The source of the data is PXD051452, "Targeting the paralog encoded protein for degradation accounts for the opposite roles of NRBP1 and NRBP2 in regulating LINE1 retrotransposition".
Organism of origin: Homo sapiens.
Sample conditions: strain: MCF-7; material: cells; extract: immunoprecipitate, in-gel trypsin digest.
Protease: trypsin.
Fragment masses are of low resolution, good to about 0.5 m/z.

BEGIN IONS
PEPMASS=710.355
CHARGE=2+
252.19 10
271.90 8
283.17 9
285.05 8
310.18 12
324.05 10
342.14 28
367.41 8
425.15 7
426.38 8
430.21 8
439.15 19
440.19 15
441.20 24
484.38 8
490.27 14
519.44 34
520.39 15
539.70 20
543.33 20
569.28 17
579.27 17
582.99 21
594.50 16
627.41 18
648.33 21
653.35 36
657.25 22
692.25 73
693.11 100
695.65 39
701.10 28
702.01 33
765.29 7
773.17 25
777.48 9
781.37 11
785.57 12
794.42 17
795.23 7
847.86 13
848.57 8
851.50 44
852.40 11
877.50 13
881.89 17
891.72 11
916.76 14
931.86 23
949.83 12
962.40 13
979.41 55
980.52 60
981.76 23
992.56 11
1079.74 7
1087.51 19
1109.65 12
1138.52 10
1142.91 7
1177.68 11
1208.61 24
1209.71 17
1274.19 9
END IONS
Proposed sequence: (+26)-DSIVQGFQWGTR (confidence 0.85)
Calculated mass: 1418.6943 Da
Matched intensity: 25%
Bonds covered: 6 of 11
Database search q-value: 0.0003
From protein: 116 kDa U5 small nuclear ribonucleoprotein component (EFTUD2, Q15029)
Protein positions: 764-775
Measured neutral mass: 1418.695 Da
Identified fragments: 519.44 (y(4)), 794.42 (y(6) +FQ), 851.50 (y(7) +G), 426.38 (y(7)++), 979.41 (y(8) +Q), 490.27 (y(8)++), 342.14 (b(3) +(+26)-DSI), 441.20 (b(4) +V), 569.28 (b(5) +Q), 1087.51 (b(9)), 962.40 (y(8)-NH3), 324.05 (b(3)-H2O), 520.39 (y(4) M+1), 795.23 (y(6) M+1), 852.40 (y(7) M+1)